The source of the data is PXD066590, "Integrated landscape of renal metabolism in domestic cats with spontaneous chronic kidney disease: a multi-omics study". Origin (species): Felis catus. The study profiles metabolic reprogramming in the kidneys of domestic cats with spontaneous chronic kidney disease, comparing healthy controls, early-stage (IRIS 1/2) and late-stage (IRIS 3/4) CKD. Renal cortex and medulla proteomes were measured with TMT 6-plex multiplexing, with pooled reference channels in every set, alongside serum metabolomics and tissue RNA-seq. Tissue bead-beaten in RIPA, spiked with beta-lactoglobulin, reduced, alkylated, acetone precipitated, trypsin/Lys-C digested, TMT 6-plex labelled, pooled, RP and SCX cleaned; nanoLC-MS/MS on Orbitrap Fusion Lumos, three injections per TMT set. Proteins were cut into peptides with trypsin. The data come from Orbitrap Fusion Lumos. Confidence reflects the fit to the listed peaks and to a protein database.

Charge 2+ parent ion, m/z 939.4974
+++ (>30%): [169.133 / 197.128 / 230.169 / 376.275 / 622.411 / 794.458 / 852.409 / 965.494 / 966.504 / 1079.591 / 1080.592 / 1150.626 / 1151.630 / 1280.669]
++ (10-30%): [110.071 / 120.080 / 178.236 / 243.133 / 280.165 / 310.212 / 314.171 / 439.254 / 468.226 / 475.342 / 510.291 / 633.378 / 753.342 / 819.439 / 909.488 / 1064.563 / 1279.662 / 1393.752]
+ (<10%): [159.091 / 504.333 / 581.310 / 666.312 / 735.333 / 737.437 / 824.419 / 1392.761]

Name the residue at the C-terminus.
Lysine (K)

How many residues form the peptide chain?
Residues: 16.

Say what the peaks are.
120.08,immonium F
169.13,int(PV-CO)
197.13,int(PV)
230.17,cleaved tag
243.13,int(LE)
310.21,int(PVL)
314.17,int(LEA)
376.28,y1+
439.25,int(PVLE)
468.23,b5-H2O+
475.34,y2+
510.29,int(PVLEA)
581.31,b6-H2O+
622.41,y3+
737.44,y4+
794.46,y5+
909.49,y6+
966.50,y7+
1079.59,y8+
1080.59,y8+ 13C
1150.63,y9+
1279.66,y10+
1392.76,y11+

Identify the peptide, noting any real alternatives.
MGTPVLEALGDGDFVK(tmt)
Est. probability: 0.99
Alternative assignments: none

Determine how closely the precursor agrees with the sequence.
The theoretical value, m/z 939.4976, yields a relative error of -0.3 ppm.

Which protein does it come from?
Phosphoenolpyruvate carboxykinase, cytosolic [GTP] (PCK1, A0ABI7WKA3), residues 176 to 191.